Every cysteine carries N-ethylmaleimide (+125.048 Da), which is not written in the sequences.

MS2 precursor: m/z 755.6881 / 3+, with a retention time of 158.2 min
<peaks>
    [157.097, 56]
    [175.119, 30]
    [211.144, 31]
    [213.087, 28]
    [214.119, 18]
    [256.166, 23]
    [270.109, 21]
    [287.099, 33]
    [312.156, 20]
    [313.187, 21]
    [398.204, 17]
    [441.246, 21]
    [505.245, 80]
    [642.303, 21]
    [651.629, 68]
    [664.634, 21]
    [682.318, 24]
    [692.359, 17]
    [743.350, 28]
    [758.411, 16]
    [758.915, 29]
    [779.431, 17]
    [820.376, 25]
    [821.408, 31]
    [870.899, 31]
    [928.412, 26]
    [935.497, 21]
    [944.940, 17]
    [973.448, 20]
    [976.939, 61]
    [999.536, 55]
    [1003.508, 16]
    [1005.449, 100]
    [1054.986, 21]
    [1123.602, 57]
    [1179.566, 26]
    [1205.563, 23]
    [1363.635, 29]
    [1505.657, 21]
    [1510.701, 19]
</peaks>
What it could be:
1. GVVGPDTEFSASDFLTHPNM(ox)K: 0.99
Molecular formula: C99H149N25O34S | Precursor error: +0.2 ppm | Intensity explained: 57% | Bonds covered: 13 of 20 | Precursor neutral mass: 2264.042 Da | Stretches of unproven order: G1-V2, S10-A11, S12-D13, F14-L15, P18-K21
Explained peaks: 157.097: b2; 213.087: internal-PD; 256.166: b3; 270.109: internal-GPD; 313.187: b4; 441.246: y4-CH4SO; 505.245: y4; 642.303: y5; 682.318: y12^2+; 743.350: y6; 820.376: y14^2+; 870.899: y15^2+; 928.412: y16^2+; 944.940: y17-CH4SO^2+; 973.448: y18-CH4SO^2+; 976.939: y17^2+; 1003.508: y8; 1005.449: y18^2+; 1054.986: y19^2+; 1205.563: y10; 1363.635: y12; 1510.701: y13

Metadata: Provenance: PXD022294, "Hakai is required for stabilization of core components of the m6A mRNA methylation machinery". Taxonomy: Drosophila melanogaster. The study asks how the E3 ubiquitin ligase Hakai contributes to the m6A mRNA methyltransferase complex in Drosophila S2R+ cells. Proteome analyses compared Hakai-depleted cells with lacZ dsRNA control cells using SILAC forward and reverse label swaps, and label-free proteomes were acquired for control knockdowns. Conditions of this sample: strain: S2R+; material: cells; genotype: control knockdown (lacZ dsRNA). Proteins were cut into peptides with trypsin. The mass spectrometer used was Q Exactive Plus, with HCD as the fragmentation method.